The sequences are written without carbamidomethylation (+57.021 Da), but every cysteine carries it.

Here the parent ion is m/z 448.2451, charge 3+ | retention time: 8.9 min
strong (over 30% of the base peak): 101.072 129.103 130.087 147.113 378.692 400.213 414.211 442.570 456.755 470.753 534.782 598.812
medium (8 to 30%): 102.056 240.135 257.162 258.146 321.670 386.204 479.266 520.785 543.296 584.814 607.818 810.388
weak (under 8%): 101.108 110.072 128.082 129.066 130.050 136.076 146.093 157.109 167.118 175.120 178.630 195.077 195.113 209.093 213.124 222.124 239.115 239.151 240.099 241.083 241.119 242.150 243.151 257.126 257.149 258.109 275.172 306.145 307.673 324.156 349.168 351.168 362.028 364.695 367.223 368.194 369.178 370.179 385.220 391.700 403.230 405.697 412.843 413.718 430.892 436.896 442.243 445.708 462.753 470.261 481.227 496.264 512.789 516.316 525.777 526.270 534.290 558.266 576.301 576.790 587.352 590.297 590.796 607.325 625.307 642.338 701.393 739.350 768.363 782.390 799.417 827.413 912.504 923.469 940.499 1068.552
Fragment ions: 147.113 -> y1 | 275.172 -> y2 | 403.230 -> y3 | 516.316 -> y4 | 587.352 -> y5 | 701.393 -> y6 | 157.109 -> b2(2+) | 257.149 -> b4(2+) | 642.338 -> b5 | 321.670 -> b5(2+) | 378.692 -> b6(2+) | 827.413 -> b7 | 414.211 -> b7(2+) | 940.499 -> b8 | 470.753 -> b8(2+) | 1068.552 -> b9 | 534.782 -> b9(2+) | 598.812 -> b10(2+) | 129.103 -> y1-H2O | 130.087 -> y1-NH3 | 257.162 -> y2-H2O | 258.146 -> y2-NH3 | 385.220 -> y3-H2O | 386.204 -> y3-NH3 | 584.814 -> y10-H2O(2+) | 367.223 -> b3-NH3 | 496.264 -> b4-NH3 | 625.307 -> b5-NH3 | 739.350 -> b6-NH3 | 370.179 -> b6-NH3(2+) | 810.388 -> b7-NH3 | 405.697 -> b7-NH3(2+) | 923.469 -> b8-NH3 | 525.777 -> b9-H2O(2+) | 526.270 -> b9-NH3(2+) | 590.297 -> b10-NH3(2+) | 799.417 -> a7 | 912.504 -> a8 | 442.243 -> parent-H2O(3+) | 442.570 -> parent-NH3(3+) | 242.150 -> internal LQ | 257.126 -> internal QQ | 101.072 -> immonium Q | 101.108 -> immonium K | 102.056 -> immonium E | 590.796 -> b10-NH3(2+) isotope
Ranked matches:
#1 RRAEENALQQK: 0.99
Elemental formula: C54H95N21O19; Calculated monoisotopic mass: 1341.7113 Da; Intensity explained: 71%; Bond coverage: 8 of 10; Protein match: Desmoplakin (DSP, P15924); Residues: 1268-1278; Precursor neutral mass: 1341.713 Da; Stretches of unproven order: A3-E4

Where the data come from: Species: Homo sapiens. Sample conditions: material: skin; fraction: upper gel band. The protease used was trypsin. MS instrument: Orbitrap Eclipse | fragmentation: HCD.